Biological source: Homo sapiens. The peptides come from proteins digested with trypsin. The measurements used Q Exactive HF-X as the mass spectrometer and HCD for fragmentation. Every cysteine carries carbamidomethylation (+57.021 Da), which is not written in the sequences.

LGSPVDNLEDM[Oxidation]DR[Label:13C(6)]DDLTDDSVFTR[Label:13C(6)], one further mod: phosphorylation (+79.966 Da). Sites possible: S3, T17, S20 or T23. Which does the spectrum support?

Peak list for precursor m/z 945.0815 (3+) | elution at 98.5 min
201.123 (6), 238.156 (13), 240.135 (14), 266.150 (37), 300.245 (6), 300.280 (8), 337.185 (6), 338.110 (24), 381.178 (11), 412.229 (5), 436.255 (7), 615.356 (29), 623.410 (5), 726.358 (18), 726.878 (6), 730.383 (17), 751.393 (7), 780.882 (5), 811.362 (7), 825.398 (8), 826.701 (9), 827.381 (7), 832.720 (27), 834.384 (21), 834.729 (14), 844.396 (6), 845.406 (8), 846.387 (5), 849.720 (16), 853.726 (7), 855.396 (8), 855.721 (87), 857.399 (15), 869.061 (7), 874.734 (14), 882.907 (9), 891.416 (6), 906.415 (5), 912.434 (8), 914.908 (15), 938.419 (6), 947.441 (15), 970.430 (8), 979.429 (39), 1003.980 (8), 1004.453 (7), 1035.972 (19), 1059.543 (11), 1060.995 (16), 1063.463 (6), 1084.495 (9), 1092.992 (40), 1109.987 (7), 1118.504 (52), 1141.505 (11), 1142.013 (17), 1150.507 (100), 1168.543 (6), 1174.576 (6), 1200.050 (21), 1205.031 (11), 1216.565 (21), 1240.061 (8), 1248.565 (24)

The peptide is LGS[Phospho]PVDNLEDM[Oxidation]DR[Label:13C(6)]DDLTDDSVFTR[Label:13C(6)], with the modification on S3. What is seen for y16++ at 979.429, y18++ at 1092.992 and y19++ at 1150.507 fits S3 and does not fit T17. Judged by y16++ at 979.429, y18++ at 1092.992 and y19++ at 1150.507, the fit is to S3 and not to S20. Looking at y16++ at 979.429, y18++ at 1092.992 and y19++ at 1150.507, the match is with S3, not with T23.

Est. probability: 99%
What each peak is:
- y19++, 1150.507
- y19-CH4SO++, 1118.504
- y18++, 1092.992
- y16++, 979.429
- y5, 615.356
- b3, 338.110
- y21++, 1248.565
- y20++, 1200.050
- y21-CH4SO++, 1216.565
- y17++, 1035.972
- y12++, 726.358
- y6, 730.383
- y19-H2O++ isotope, 1142.013
- y18-CH4SO++, 1060.995
- y15++, 914.908
- y14++, 857.399
- b3-H3PO4, 240.135
- y9, 1059.543
- y19-H2O++, 1141.505
- y15-CH4SO++, 882.907
- y14-CH4SO++, 825.398
- y7, 845.406
- y21-NH3++, 1240.061
- y16-H2O++, 970.430
- b5-H3PO4, 436.255
- y10, 1174.576
- b4-H3PO4, 337.185
- y3-NH3, 412.229